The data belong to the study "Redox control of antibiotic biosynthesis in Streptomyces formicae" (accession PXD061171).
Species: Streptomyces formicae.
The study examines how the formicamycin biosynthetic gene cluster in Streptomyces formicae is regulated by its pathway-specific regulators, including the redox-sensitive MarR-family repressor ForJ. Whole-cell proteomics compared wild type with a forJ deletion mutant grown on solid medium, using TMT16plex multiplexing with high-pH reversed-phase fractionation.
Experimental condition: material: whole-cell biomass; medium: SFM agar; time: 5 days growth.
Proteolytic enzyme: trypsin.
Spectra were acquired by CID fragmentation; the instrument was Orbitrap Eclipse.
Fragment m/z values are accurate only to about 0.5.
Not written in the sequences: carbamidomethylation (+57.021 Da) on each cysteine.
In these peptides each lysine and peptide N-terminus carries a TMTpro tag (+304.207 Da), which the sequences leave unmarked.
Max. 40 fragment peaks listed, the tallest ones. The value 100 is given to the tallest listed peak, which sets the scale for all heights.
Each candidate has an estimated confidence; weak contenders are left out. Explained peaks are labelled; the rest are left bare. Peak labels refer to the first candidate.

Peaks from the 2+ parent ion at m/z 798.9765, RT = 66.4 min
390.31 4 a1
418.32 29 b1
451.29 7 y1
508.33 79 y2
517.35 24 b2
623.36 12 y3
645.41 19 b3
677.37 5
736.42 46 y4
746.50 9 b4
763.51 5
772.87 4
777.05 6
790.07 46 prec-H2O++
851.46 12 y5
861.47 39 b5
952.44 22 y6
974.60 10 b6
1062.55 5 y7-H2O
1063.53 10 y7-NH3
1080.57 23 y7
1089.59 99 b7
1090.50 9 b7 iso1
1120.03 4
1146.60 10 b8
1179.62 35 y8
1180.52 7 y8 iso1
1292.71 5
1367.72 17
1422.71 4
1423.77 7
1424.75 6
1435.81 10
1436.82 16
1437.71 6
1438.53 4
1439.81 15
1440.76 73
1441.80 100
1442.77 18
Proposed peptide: LVQTDLDGK - secure, 99%
PTMs: only the fixed ones; Monoisotopic mass: 1595.9380 Da; Intensity explained: 65%; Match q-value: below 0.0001; Source protein: Zinc metalloproteinase / aureolysin (KY5_6977c, A0A291QKM1); Neutral mass: 1595.938 Da